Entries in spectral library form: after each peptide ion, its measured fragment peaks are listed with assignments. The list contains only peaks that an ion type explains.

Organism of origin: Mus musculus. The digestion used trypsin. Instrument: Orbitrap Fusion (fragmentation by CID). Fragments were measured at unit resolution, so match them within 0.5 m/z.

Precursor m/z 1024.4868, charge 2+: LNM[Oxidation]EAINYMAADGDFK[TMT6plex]
523.45 33 y2
575.31 14 b5
671.29 17 b6-NH3
695.41 52 y4
696.42 13 y4 M+1
785.36 14 b7-NH3
802.40 14 b7
810.38 74 y5
811.45 20 y5 M+1
881.48 79 y6
882.56 21 y6 M+1
910.92 17 y14^2
948.33 30 b8-NH3
952.45 88 y7
953.46 30 y7 M+1
965.45 26 b8
1015.47 21 precursor-H2O^2
1079.32 26 b9-NH3
1083.39 80 y8
1084.50 32 y8 M+1
1096.34 18 b9
1150.35 16 b10-NH3
1167.31 22 b10
1221.31 13 b11-NH3
1238.41 22 b11
1246.44 43 y9
1247.40 24 y9 M+1
1353.38 24 b12
1354.39 14 b12 M+1
1360.48 100 y10
1361.47 54 y10 M+1
1473.55 29 y11
1474.58 17 y11 M+1
1544.56 14 y12
1673.57 12 y13
How sure: almost certain

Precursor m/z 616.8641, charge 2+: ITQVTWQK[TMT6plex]
343.31 19 b3
376.39 100 y1
500.89 18 y6-H2O^2
504.40 76 y2
505.42 23 y2 M+1
509.98 43 y6^2
543.30 37 b5
690.48 43 y3
711.36 18 b6-H2O
791.50 44 y4
How sure: almost certain